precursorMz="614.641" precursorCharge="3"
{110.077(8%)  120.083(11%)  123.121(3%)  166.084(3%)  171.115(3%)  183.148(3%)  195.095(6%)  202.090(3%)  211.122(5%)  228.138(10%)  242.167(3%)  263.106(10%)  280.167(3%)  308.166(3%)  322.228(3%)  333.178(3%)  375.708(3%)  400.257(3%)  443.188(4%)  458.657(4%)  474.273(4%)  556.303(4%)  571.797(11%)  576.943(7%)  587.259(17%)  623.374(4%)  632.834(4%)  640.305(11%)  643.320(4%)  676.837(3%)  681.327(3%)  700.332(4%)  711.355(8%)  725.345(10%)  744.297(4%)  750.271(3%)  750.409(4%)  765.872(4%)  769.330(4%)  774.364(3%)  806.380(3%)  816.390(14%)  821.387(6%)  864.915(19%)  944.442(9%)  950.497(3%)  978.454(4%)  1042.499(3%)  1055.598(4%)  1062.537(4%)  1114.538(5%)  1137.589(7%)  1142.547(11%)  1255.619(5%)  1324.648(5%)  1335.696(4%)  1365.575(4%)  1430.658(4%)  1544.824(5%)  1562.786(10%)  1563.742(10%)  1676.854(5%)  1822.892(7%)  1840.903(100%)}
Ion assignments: 120.08 is immonium F, 166.08 is y1, 183.15 is a2, 263.11 is y2-NH3, 556.30 is int(WRNV), 571.80 is y9^2+, 576.94 is y14^3+, 700.33 is b6, 725.35 is b12^2+, 765.87 is y12^2+, 816.39 is y13^2+, 864.92 is y14^2+, 1042.50 is b8, 1255.62 is b10, 1562.79 is b13, 1676.85 is b14
Match: LPTSWDWRNVHGINF, probability 0.99
Elemental formula: C86H120N24O22
Theoretical neutral mass: 1840.9009 Da
Explained intensity: 27%
Bond coverage: 9 of 14
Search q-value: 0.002
Protein: Dipeptidyl peptidase 1 (CTSC, P53634)
Protein positions: 231-245
Measured neutral mass: 1840.901 Da
Order not shown by the fragments: S4-D6, W7-R8, N9-V10, H11-G12

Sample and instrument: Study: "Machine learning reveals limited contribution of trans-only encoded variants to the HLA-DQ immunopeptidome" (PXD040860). Taxonomy: Homo sapiens. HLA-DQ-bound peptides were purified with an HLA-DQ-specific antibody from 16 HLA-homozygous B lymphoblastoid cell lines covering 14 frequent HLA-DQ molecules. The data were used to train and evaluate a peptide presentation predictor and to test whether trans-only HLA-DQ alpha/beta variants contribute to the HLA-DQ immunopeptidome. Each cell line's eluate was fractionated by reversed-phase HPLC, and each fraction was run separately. The sample: run type: fraction series; strain: IHW09093; material: HLA-homozygous B lymphoblastoid cells; medium: RPMI with 15% fetal bovine serum and sodium pyruvate; extract: HLA-DQ-bound peptides (SPVL3 antibody affinity eluate); fraction: RP-HPLC fraction 24. The peptides were measured without protease digestion. The instrument used was TripleTOF 5600.